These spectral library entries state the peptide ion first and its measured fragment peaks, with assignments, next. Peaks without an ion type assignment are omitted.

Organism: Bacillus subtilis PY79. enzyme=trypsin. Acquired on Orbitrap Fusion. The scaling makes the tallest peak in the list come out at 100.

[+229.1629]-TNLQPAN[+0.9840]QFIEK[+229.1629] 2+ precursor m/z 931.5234
120.081=3 (immonium F)
230.171=100 (tag ion)
276.135=3 (int QF)
284.125=11 (int PAN[+0.9840])
303.224=14 (a1)
331.219=24 (b1)
376.277=47 (y1)
412.184=12 (int QPAN[+0.9840])
417.267=13 (a2)
427.251=5 (b2-H2O)
445.262=59 (b2)
487.309=5 (y2-H2O)
505.320=36 (y2)
530.352=49 (a3)
558.346=48 (b3)
559.253=10 (int PAN[+0.9840]QF)
618.404=24 (y3)
658.410=24 (a4)
669.378=5 (b4-NH3)
672.338=3 (int PAN[+0.9840]QFI)
686.405=60 (b4)
765.473=17 (y4)
854.497=4 (b6)
875.521=5 (y5-H2O)
876.506=12 (y5-NH3)
893.532=21 (y5)
923.013=6 (prec-NH3++)
952.496=5 (b7-NH3)
969.521=24 (b7)
1008.557=8 (y6)
1079.594=5 (y7)
1097.580=11 (b8)
1158.635=5 (y8-H2O)
1176.648=48 (y8)
1244.648=5 (b9)
1287.676=5 (y9-NH3)
Certainty: 99%

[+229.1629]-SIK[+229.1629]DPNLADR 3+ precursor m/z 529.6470
158.092=4 (y1-NH3)
175.119=31 (y1)
230.171=19 (tag ion)
273.120=3 (y2-NH3)
317.203=6 (b1)
325.188=4 (int PNL)
430.288=4 (b2)
474.269=3 (y4)
511.253=2 (int PNLAD)
588.314=2 (y5)
667.355=2 (y6-H2O)
668.340=4 (y6-NH3)
685.365=89 (y6)
787.546=5 (b3)
902.574=100 (b4)
999.627=3 (b5)
1085.674=6 (a6)
1113.670=34 (b6)
1157.661=2 (y8)
1198.760=9 (a7)
1226.754=7 (b7)
1297.794=4 (b8)
1412.809=15 (b9)
1586.931=78 (prec)
Certainty: 99%

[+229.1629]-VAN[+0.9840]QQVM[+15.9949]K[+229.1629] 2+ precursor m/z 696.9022
230.171=76 (tag ion)
301.244=33 (a1)
329.240=35 (b1)
372.153=3 (int N[+0.9840]QQ)
372.282=6 (a2)
376.277=24 (y1)
400.277=25 (b2)
459.314=27 (y2-CH4SO)
515.304=100 (b3)
523.312=2 (y2)
558.383=13 (y3-CH4SO)
615.367=3 (a4)
622.378=3 (y3)
643.364=13 (b4)
664.902=61 (prec-CH4SO++)
686.441=8 (y4-CH4SO)
743.427=6 (a5)
771.419=12 (b5)
814.500=46 (y5-CH4SO)
842.495=25 (a6)
870.489=11 (b6)
878.498=6 (y5)
929.527=19 (y6-CH4SO)
953.526=4 (b7-CH4SO)
993.525=3 (y6)
1000.564=23 (y7-CH4SO)
1392.794=12 (prec)
Certainty: 99%

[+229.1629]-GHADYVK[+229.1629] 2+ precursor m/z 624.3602
110.072=23 (immonium H)
136.076=8 (immonium Y)
230.171=82 (tag ion)
259.198=4 (a1)
287.192=12 (b1)
376.277=52 (y1)
396.257=12 (a2)
424.252=17 (b2)
467.293=5 (a3)
475.346=13 (y2)
495.290=10 (b3)
610.316=53 (b4)
638.410=38 (y3)
745.387=7 (a5)
753.437=13 (y4)
773.384=25 (b5)
824.474=18 (y5)
844.455=6 (a6)
872.450=15 (b6)
961.532=7 (y6)
1247.716=100 (prec)
Certainty: 99%